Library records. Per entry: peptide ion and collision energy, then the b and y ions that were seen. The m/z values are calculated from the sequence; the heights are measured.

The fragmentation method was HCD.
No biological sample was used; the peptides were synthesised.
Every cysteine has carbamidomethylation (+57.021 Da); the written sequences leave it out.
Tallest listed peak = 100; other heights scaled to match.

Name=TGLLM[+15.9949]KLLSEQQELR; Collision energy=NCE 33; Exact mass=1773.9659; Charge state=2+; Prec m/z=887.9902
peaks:
1503.820 (2) <y12>,
1390.736 (14) <y11>,
1243.700 (53) <y10>,
1230.676 (1) <b11>,
1115.605 (93) <y9>,
1102.618 (2) <b10>,
1002.521 (100) <y8>,
973.575 (2) <b9>,
889.437 (85) <y7>,
886.543 (10) <b8>,
837.466 (2) <y14^2>,
808.956 (3) <y13^2>,
802.405 (18) <y6>,
773.459 (15) <b7>,
752.414 (9) <y12^2>,
695.872 (8) <y11^2>,
673.363 (20) <y5>,
660.375 (7) <b6>,
622.354 (9) <y10^2>,
545.304 (8) <y4>,
532.280 (8) <b5>,
417.246 (5) <y3>,
385.245 (17) <b4>,
288.203 (19) <y2>,
272.160 (56) <b3>,
175.119 (15) <y1>,
159.076 (5) <b2>

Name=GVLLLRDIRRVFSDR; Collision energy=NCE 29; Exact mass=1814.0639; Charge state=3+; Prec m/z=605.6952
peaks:
820.983 (85) <b14^2>,
767.477 (72) <b7>,
623.315 (4) <y5>,
582.318 (8) <y9^2>,
524.804 (66) <y8^2>,
524.246 (2) <y4>,
518.835 (2) <b9^2>,
390.212 (5) <y6^2>,
270.181 (3) <b3>,
175.119 (100) <y1>

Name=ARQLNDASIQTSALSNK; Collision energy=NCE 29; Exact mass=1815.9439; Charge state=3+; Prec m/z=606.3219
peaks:
1097.570 (8) <b10>,
1048.563 (14) <y10>,
969.511 (36) <b9>,
961.531 (12) <y9>,
856.427 (100) <b8>,
848.447 (75) <y8>,
835.926 (4) <b16^2>,
769.395 (39) <b7>,
720.389 (85) <y7>,
698.358 (41) <b6>,
643.328 (4) <b12^2>,
619.341 (43) <y6>,
599.812 (5) <b11^2>,
583.331 (11) <b5>,
549.289 (5) <b10^2>,
532.309 (19) <y5>,
485.259 (6) <b9^2>,
481.269 (3) <y9^2>,
469.288 (9) <b4>,
461.272 (17) <y4>,
428.717 (18) <b8^2>,
424.727 (6) <y8^2>,
385.201 (9) <b7^2>,
360.698 (3) <y7^2>,
356.204 (3) <b3>,
349.683 (10) <b6^2>,
348.188 (29) <y3>,
261.156 (11) <y2>,
147.113 (18) <y1>

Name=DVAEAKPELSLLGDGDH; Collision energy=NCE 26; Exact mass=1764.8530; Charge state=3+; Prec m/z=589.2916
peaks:
1153.610 (16) <b11>,
1152.553 (17) <y11>,
1055.500 (1) <y10>,
1040.526 (16) <b10>,
953.494 (6) <b9>,
926.458 (1) <y9>,
840.410 (4) <b8>,
813.374 (8) <y8>,
776.386 (100) <y15^2>,
740.868 (15) <y14^2>,
726.342 (8) <y7>,
676.346 (14) <y13^2>,
640.828 (3) <y12^2>,
614.314 (1) <b6>,
613.258 (37) <y6>,
577.309 (1) <b11^2>,
576.780 (4) <y11^2>,
520.767 (4) <b10^2>,
500.174 (68) <y5>,
486.219 (3) <b5>,
477.251 (2) <b9^2>,
443.152 (6) <y4>,
415.182 (5) <b4>,
363.674 (2) <y7^2>,
328.125 (9) <y3>,
307.132 (6) <y6^2>,
286.140 (7) <b3>,
271.104 (1) <y2>,
215.103 (29) <b2>,
156.077 (11) <y1>

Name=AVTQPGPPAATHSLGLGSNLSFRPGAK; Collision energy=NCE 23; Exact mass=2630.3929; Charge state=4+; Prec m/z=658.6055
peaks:
1068.071 (16) <y22^2>,
991.521 (4) <b11>,
991.034 (3) <y20^2>,
878.952 (5) <b19^2>,
871.471 (3) <y17^2>,
829.103 (1) <b26^3>,
821.931 (2) <b18^2>,
820.947 (3) <y16^2>,
819.436 (1) <b9>,
778.415 (2) <b17^2>,
762.426 (8) <y7>,
752.418 (7) <y15^2>,
749.904 (2) <b16^2>,
712.383 (100) <y22^3>,
708.902 (4) <y14^2>,
693.376 (2) <y21^3>,
693.362 (2) <b15^2>,
675.394 (3) <y6>,
664.852 (3) <b14^2>,
661.025 (8) <y20^3>,
652.359 (11) <y13^2>,
651.346 (3) <b7>,
623.849 (1) <y12^2>,
608.309 (4) <b13^2>,
604.995 (1) <y18^3>,
581.316 (2) <y17^3>,
567.307 (3) <y11^2>,
564.793 (4) <b12^2>,
547.634 (2) <y16^3>,
538.796 (1) <y10^2>,
528.325 (1) <y5>,
497.272 (23) <b5>,
495.280 (1) <y9^2>,
438.259 (1) <y8^2>,
400.219 (1) <b4>,
381.716 (1) <y7^2>,
372.224 (3) <y4>,
272.160 (1) <b3>,
171.113 (1) <b2>,
147.113 (1) <y1>

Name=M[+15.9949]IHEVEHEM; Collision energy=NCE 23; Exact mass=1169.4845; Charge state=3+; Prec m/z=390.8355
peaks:
773.313 (16) <y6>,
755.339 (21) <b6>,
644.271 (28) <y5>,
545.202 (100) <y4>,
512.232 (62) <y8^2>,
511.224 (27) <b8^2>,
455.690 (80) <y7^2>,
446.703 (63) <b7^2>,
416.160 (17) <y3>,
398.186 (13) <b3>,
378.173 (10) <b6^2>,
279.101 (13) <y2>,
150.058 (68) <y1>

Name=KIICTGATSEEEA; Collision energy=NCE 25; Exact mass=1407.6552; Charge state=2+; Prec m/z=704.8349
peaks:
1190.572 (100) <b11>,
1167.483 (4) <y11>,
1061.530 (84) <b10>,
1054.399 (17) <y10>,
932.487 (39) <b9>,
894.369 (9) <y9>,
845.455 (58) <b8>,
793.321 (7) <y8>,
744.407 (57) <b7>,
673.370 (9) <b6>,
665.262 (14) <y6>,
660.311 (66) <b12^2>,
616.349 (24) <b5>,
595.790 (73) <b11^2>,
564.215 (12) <y5>,
531.268 (19) <b10^2>,
515.301 (24) <b4>,
477.183 (7) <y4>,
466.747 (3) <b9^2>,
423.231 (10) <b8^2>,
355.270 (59) <b3>,
348.140 (25) <y3>,
242.186 (12) <b2>,
219.098 (38) <y2>

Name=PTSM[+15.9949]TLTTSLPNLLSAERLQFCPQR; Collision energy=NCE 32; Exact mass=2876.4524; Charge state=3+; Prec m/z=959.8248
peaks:
1391.685 (4) <y11>,
1390.707 (3) <y24^2>,
1340.183 (6) <y23^2>,
1296.667 (4) <y22^2>,
1223.150 (34) <y21^2>,
1172.626 (39) <y20^2>,
1116.084 (100) <y19^2>,
1104.573 (3) <y8>,
1065.560 (57) <y18^2>,
1049.518 (1) <b10>,
1015.036 (41) <y17^2>,
971.520 (16) <y16^2>,
948.472 (5) <y7>,
914.978 (59) <y15^2>,
866.452 (3) <y14^2>,
849.402 (2) <b8>,
835.388 (2) <y6>,
809.430 (2) <y13^2>,
752.888 (3) <y12^2>,
748.355 (3) <b7>,
707.329 (3) <y5>,
696.346 (4) <y11^2>,
652.830 (2) <y10^2>,
647.307 (6) <b6>,
560.261 (4) <y4>,
552.790 (5) <y8^2>,
534.223 (9) <b5>,
433.175 (12) <b4>,
400.230 (5) <y3>,
286.140 (11) <b3>,
199.108 (12) <b2>,
175.119 (12) <y1>

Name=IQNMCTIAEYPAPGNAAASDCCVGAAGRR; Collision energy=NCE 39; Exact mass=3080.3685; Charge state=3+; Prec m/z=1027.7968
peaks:
1350.600 (4) <y13>,
1121.494 (4) <y10>,
1110.997 (21) <y22^2>,
1075.479 (13) <y21^2>,
1010.957 (46) <y20^2>,
1006.467 (49) <y9>,
929.426 (100) <y19^2>,
880.899 (14) <y18^2>,
845.381 (87) <y17^2>,
796.854 (6) <y16^2>,
768.344 (6) <y15^2>,
711.322 (9) <y14^2>,
686.406 (6) <y7>,
675.804 (6) <y13^2>,
640.285 (8) <y12^2>,
604.767 (5) <y11^2>,
587.337 (12) <y6>,
530.316 (4) <y5>,
503.737 (40) <y9^2>,
487.233 (9) <b4>,
356.193 (17) <b3>,
331.220 (3) <y2>,
294.172 (4) <y6^2>,
242.150 (15) <b2>,
175.119 (58) <y1>

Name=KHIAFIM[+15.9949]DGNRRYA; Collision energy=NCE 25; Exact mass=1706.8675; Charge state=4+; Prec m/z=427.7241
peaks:
710.435 (2) <b6>,
665.322 (8) <y11^2>,
629.803 (33) <y10^2>,
597.351 (15) <b5>,
556.269 (44) <y9^2>,
527.265 (3) <y13^3>,
499.727 (100) <y8^2>,
486.752 (2) <b8^2>,
450.282 (7) <b4>,
443.884 (2) <y11^3>,
426.210 (24) <y7^2>,
420.205 (8) <y10^3>,
379.245 (8) <b3>,
371.182 (13) <y9^3>,
368.696 (18) <y6^2>,
355.721 (4) <b6^2>,
333.487 (3) <y8^3>,
299.179 (7) <b5^2>,
266.161 (7) <b2>,
225.645 (7) <b4^2>,
190.126 (1) <b3^2>

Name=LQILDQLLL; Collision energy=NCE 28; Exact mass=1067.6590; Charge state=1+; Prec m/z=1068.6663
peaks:
937.572 (18) <b8>,
827.524 (2) <y7>,
824.488 (83) <b7>,
714.440 (2) <y6>,
711.404 (77) <b6>,
583.345 (88) <b5>,
486.329 (4) <y4>,
468.318 (37) <b4>,
355.234 (100) <b3>,
245.186 (4) <y2>,
242.150 (90) <b2>,
132.102 (1) <y1>

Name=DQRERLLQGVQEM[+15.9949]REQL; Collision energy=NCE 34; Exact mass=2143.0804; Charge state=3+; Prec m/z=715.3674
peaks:
1105.531 (10) <y9>,
949.441 (22) <y7>,
821.382 (18) <y6>,
800.399 (18) <b13^2>,
726.881 (100) <b12^2>,
692.340 (22) <y5>,
662.360 (73) <b11^2>,
598.331 (69) <b10^2>,
548.797 (28) <b9^2>,
545.304 (41) <y4>,
529.237 (9) <b4>,
520.286 (20) <b8^2>,
456.257 (22) <b7^2>,
400.194 (17) <b3>,
399.714 (10) <b6^2>,
343.172 (42) <b5^2>,
260.160 (16) <y2>,
244.093 (22) <b2>,
132.102 (35) <y1>

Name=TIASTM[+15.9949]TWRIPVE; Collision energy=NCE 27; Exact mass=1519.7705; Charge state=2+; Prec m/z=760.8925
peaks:
1373.725 (2) <b12>,
1306.646 (43) <y11>,
1235.609 (26) <y10>,
1177.603 (58) <b10>,
1148.577 (18) <y9>,
1064.519 (21) <b9>,
1047.529 (18) <y8>,
900.494 (26) <y7>,
799.446 (19) <y6>,
722.339 (2) <b7>,
710.369 (2) <y12^2>,
687.366 (5) <b12^2>,
653.827 (6) <y11^2>,
637.832 (6) <b11^2>,
618.308 (4) <y10^2>,
613.367 (24) <y5>,
589.305 (7) <b10^2>,
574.792 (3) <y9^2>,
532.763 (17) <b9^2>,
524.268 (2) <y8^2>,
457.266 (19) <y4>,
373.208 (6) <b4>,
344.182 (100) <y3>,
286.176 (23) <b3>,
247.129 (6) <y2>,
215.139 (59) <b2>,
148.060 (9) <y1>